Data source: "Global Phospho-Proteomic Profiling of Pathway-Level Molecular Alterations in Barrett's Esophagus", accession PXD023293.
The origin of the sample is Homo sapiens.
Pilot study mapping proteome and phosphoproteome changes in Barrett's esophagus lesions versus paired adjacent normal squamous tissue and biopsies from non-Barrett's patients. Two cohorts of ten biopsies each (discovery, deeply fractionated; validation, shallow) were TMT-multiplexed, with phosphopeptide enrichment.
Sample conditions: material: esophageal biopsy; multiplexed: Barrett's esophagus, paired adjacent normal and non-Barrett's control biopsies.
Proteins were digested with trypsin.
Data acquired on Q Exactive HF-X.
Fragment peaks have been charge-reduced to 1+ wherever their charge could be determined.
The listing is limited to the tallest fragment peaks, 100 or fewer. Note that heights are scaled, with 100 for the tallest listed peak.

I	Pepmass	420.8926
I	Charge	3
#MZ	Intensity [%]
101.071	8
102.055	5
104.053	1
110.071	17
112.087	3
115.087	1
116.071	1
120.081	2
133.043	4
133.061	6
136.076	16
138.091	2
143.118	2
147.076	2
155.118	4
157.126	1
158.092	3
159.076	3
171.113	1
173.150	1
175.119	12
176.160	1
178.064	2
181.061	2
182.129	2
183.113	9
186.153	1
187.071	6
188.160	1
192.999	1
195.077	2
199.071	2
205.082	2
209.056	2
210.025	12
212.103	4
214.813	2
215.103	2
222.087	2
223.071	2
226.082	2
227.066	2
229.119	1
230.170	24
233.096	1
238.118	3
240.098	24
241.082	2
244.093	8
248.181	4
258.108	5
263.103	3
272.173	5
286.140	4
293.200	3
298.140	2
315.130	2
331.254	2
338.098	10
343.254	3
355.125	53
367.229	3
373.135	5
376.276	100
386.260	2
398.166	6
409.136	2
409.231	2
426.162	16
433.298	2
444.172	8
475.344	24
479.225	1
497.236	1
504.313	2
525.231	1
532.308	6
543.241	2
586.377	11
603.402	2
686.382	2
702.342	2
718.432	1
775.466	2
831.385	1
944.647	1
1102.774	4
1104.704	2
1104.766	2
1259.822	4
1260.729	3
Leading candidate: EQDAVDQVK(+229.16)
Match confidence: 0.99
PTMs: a TMT 6/10/11-plex tag on K9; Monoisotopic mass: 1259.6560 Da; Precursor mass error: -0.1 ppm; Explained intensity: 59%; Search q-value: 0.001; Organism: Homo sapiens; Precursor neutral mass: 1259.656 Da
Identified fragments:
  376.276 y1
  475.344 y2
  603.402 y3
  718.432 y4
  258.108 b2
  373.135 b3
  444.172 b4
  543.241 b5
  586.377 y3-NH3
  240.098 b2-H2O
  241.082 b2-NH3
  355.125 b3-H2O
  426.162 b4-H2O
  525.231 b5-H2O
  102.055 a1
  143.118 int. AV-CO
  159.076 int. DA-CO
  171.113 int. AV
  187.071 int. DA
  215.103 int. VD
  244.093 int. QD
  286.140 int. DAV
  315.130 int. QDA
  101.071 imm. Q
  230.170 cleaved tag